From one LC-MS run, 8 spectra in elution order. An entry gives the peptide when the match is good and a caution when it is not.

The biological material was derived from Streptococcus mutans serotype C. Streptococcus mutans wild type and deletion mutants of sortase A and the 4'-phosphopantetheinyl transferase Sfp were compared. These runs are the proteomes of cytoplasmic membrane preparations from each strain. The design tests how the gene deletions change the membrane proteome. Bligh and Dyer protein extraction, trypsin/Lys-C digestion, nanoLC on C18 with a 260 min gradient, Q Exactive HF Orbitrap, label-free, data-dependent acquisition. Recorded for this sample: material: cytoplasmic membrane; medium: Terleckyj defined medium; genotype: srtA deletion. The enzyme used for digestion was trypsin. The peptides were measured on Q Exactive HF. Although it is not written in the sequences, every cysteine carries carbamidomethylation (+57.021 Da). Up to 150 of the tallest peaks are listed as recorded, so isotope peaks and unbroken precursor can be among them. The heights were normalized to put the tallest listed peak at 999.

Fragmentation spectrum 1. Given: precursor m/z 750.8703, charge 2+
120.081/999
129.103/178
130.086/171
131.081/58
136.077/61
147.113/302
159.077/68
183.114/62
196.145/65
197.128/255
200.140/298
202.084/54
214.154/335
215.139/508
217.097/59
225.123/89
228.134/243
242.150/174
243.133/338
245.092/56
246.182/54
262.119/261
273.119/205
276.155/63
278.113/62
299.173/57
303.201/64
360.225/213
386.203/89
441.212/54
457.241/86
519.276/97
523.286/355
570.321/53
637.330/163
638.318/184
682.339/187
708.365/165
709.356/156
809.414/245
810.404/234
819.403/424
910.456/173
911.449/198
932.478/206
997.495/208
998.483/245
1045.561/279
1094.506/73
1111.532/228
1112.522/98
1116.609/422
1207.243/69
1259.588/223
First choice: QLFNSTTAN[+0.9840]YNVK, probability 0.70; else QLFN[+0.9840]STTANYNVK, probability 0.20
Peak annotations (first sequence): 120.081 = imm. F, 523.286 = y4, 214.154 = a2, 147.113 = y1, 262.119 = FN internal, 998.483 = y9, 810.404 = y7, 1259.588 = y11, 360.225 = y3, 911.449 = y8, 638.318 = y5, 129.103 = y1-H2O, 242.150 = b2, 130.086 = y1-NH3, 709.356 = y6, 1112.522 = y10, 225.123 = b2-NH3, 1094.506 = y10-H2O, 278.113 = YN internal, 136.077 = imm. Y, 202.084 = NS internal, 246.182 = y2

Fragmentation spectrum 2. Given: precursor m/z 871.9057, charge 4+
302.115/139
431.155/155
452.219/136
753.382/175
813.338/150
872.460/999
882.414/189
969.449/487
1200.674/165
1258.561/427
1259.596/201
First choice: NNGQDSTIQLQQTQEQSDPITSTSETTVSSMK with an M+1 precursor, probability 0.30; else NN[+0.9840]GQDSTIQLQQTQEQSDPITSTSETTVSSMK, probability 0.20; else something else, probability 0.50
Peak annotations (first sequence): 969.449 = y9, 1258.561 = y12, 882.414 = y8, 753.382 = y7, 813.338 = b8-NH3, 452.219 = y4

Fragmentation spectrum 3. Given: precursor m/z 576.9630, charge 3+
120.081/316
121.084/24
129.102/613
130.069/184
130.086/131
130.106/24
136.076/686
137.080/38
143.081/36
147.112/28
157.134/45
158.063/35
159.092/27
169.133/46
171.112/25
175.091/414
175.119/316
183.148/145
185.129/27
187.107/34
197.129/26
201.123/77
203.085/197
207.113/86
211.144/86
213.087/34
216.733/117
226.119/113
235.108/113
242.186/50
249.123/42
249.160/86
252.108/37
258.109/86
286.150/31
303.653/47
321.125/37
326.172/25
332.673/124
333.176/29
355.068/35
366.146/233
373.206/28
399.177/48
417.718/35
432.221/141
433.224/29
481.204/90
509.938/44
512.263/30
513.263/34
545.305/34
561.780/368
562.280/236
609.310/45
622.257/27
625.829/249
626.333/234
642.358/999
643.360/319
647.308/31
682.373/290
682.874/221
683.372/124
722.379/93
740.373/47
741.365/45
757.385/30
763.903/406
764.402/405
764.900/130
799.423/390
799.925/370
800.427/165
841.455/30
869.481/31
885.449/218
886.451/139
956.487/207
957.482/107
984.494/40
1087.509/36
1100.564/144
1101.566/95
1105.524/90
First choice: MAYLKPVFDPIQER plus a sodium ion in place of a proton (+21.982 Da), site not determined, probability 0.90
Peak annotations: 642.358 = y5, 136.076 = imm. Y, 175.091 = a2, 763.903 = y12²⁺, 764.402 = y12²⁺ 13C, 799.423 = y13²⁺, 799.925 = y13²⁺ 13C, 561.780 = y9²⁺, 643.360 = y5 13C, 175.119 = y1, 120.081 = imm. F, 682.373 = y11²⁺, 625.829 = y10²⁺, 562.280 = y9²⁺ 13C, 626.333 = y10²⁺ 13C, 366.146 = b3, 682.874 = y11²⁺ 13C, 203.085 = b2, 800.427 = y13²⁺ 13C2, 183.148 = PI-CO internal, 432.221 = y3, 764.900 = y12²⁺ 13C2, 683.372 = y11²⁺ 13C2, 235.108 = AY internal, 1105.524 = y9-NH3, 481.204 = PVFD[+21.9819] internal, 258.109 = QE internal, 207.113 = AY-CO internal, 211.144 = PI internal, 242.186 = LK internal, 169.133 = PV-CO internal, 137.080 = imm. Y 13C, 545.305 = y4, 286.150 = y2-H2O, 433.224 = y3 13C, 197.129 = PV internal, 121.084 = imm. F 13C

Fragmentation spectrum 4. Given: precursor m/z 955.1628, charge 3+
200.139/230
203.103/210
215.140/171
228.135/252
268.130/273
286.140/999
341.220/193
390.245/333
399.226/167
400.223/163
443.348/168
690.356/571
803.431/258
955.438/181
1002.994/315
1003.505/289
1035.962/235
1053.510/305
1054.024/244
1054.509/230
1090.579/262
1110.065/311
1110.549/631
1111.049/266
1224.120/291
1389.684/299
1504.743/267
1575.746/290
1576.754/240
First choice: TTTINILTGQLMADNGQSSILGQDSRK with an M+1 precursor, probability 0.85; else TTTIN[+0.9840]ILTGQLMADNGQSSILGQDSRK, probability 0.05
Residues whose order the peaks leave open: T3-I6, G9-M12, N15-Q17, S18-I20, G22-D24, S25-K27
Peak annotations (first sequence): 286.140 = b3-H2O, 690.356 = y6, 390.245 = y3, 1002.994 = y19²⁺, 1110.065 = y21²⁺, 1053.510 = y20²⁺, 1389.684 = y13, 1575.746 = y15, 1504.743 = y14, 1090.579 = y10, 803.431 = y7, 228.135 = IN internal, 1576.754 = y15 13C, 200.139 = IN-CO internal, 203.103 = b2, 341.220 = INI internal, 215.140 = TI internal, 399.226 = b4-H2O

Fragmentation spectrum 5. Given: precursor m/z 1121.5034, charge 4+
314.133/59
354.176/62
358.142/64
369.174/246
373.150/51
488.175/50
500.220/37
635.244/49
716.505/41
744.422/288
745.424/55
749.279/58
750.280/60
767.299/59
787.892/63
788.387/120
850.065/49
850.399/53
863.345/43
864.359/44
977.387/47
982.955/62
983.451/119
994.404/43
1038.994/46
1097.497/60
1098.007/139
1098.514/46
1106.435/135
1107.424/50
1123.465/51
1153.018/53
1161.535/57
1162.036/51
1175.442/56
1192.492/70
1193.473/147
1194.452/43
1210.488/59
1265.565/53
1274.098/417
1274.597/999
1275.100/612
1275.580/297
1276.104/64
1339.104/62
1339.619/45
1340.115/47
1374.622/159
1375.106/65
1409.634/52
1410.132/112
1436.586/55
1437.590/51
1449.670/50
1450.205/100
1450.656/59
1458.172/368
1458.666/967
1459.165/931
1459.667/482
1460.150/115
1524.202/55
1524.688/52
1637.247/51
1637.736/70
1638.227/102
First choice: QNFDFDLNESPEMPAAEPQQTQ[+0.9840]SSSEPQQSAFGDWNLRR, probability 0.25; else QNFDFDLNESPEMPAAEPQ[+0.9840]QTQSSSEPQQSAFGDWNLRR, probability 0.20; else QNFDFDLNESPEMPAAEPQQTQSSSEPQ[+0.9840]QSAFGDWNLRR, probability 0.15; else QNFDFDLNESPEMPAAEPQQTQSSSEPQQ[+0.9840]SAFGDWNLRR, probability 0.15; else something else, probability 0.25
Peak annotations (first sequence): 1274.597 = y22²⁺, 1458.666 = y26²⁺, 1459.165 = y26²⁺ 13C, 1275.100 = y22²⁺ 13C, 1459.667 = y26²⁺ 13C2, 744.422 = y5, 369.174 = PAAE internal, 1374.622 = y24²⁺, 1193.473 = b10-NH3, 1098.007 = y19²⁺, 1106.435 = b9-NH3, 788.387 = y13²⁺ 13C, 983.451 = y17²⁺ 13C, 1410.132 = y25²⁺, 1638.227 = y29²⁺ 13C2, 1637.736 = y29²⁺ 13C, 1192.492 = b10-H2O, 358.142 = PEM internal, 787.892 = y13²⁺, 1339.104 = y23²⁺, 354.176 = PQQ internal, 982.955 = y17²⁺, 750.280 = b6-NH3, 767.299 = b6, 1210.488 = b10, 314.133 = ESP internal, 749.279 = b6-H2O, 1524.202 = y27²⁺, 1436.586 = b12, 745.424 = y5 13C, 850.399 = y22³⁺ 13C, 1265.565 = y22-H2O²⁺, 1153.018 = y20-H2O²⁺, 1437.590 = b12 13C, 373.150 = b3-NH3, 1123.465 = b9, 1637.247 = y29²⁺, 488.175 = b4-NH3, 1449.670 = y26-H2O²⁺, 850.065 = y22³⁺, 635.244 = b5-NH3, 977.387 = b8-NH3, 1098.514 = y19²⁺ 13C, 863.345 = b7-NH3, 994.404 = b8

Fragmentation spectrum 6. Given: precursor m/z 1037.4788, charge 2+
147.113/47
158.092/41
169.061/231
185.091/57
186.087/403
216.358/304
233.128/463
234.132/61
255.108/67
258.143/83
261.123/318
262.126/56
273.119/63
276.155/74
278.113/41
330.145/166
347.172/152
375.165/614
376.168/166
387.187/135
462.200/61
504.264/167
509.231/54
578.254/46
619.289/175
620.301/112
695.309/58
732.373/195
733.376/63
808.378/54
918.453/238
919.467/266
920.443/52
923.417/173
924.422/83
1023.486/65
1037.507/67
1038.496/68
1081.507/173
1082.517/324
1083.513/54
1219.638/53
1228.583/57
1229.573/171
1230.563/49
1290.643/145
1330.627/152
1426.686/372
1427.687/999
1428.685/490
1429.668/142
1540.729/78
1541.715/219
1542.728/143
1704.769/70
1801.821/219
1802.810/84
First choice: NASPYN[+0.9840]PTFYWLDVEEK, probability 0.90
Residues whose order the peaks leave open: N1-A2, P7-T8, V14-E15
Peak annotations: 186.087 = b2, 1426.686 = y11, 918.453 = y7, 169.061 = b2-NH3, 1541.715 = y12, 1801.821 = y14, 732.373 = y6, 619.289 = y5, 1081.507 = y8, 504.264 = y4, 1542.728 = y12 13C, 387.187 = y3-H2O, 1802.810 = y14 13C, 258.143 = y2-H2O, 276.155 = y2, 1704.769 = y13, 255.108 = b3-H2O, 733.376 = y6 13C, 273.119 = b3, 1228.583 = y9, 147.113 = y1, 578.254 = YWLD internal, 158.092 = a2

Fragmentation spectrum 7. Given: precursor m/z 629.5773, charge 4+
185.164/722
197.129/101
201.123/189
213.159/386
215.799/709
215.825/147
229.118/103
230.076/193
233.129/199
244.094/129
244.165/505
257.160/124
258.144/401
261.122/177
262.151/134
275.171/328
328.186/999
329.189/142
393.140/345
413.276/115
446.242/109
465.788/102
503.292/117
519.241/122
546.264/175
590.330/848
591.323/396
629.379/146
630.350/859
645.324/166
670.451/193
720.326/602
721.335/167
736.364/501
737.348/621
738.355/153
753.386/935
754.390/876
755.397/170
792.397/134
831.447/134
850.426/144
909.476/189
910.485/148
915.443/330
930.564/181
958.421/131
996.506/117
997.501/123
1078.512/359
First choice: VIDLPSDQKPYVYFIFAQ[+0.9840]DQK, probability 0.85; else something else, probability 0.15
Residues whose order the peaks leave open: V1-I2, L4-Y13, F16-A17, Q18-D19, Q20-K21
Peak annotations: 328.186 = b3, 185.164 = a2, 737.348 = y6, 720.326 = y6-NH3, 258.144 = y2-NH3, 213.159 = b2, 275.171 = y2, 721.335 = y6-NH3 13C, 738.355 = y6 13C, 850.426 = y7, 329.189 = b3 13C, 257.160 = y2-H2O, 997.501 = y8, 519.241 = y4

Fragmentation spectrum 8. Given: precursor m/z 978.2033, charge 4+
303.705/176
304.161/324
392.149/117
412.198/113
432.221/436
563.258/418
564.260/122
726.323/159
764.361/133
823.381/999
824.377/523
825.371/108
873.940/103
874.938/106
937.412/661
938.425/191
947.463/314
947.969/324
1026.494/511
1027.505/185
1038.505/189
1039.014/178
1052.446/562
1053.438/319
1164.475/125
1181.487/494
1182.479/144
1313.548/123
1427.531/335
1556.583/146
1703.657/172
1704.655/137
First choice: TKEVNAESALKEVTDMFVTLFEN[+0.9840]MEDNPYMQER, probability 0.85; else something else, probability 0.15
Residues whose order the peaks leave open: T1-M16, V18-L20, N23-M24, E32-R33
Peak annotations: 823.381 = y6, 937.412 = y7, 1052.446 = y8, 824.377 = y6 13C, 1026.494 = b10-NH3, 1181.487 = y9, 432.221 = y3, 563.258 = y4, 1427.531 = y11, 304.161 = y2, 947.969 = b17²⁺ 13C, 947.463 = b17²⁺, 1038.505 = b19-H2O²⁺, 1027.505 = b10-NH3 13C, 1039.014 = b19-H2O²⁺ 13C, 1703.657 = y13, 726.323 = y5, 1556.583 = y12, 1704.655 = y13 13C, 1164.475 = y9-NH3, 564.260 = y4 13C, 412.198 = y6²⁺, 873.940 = b16²⁺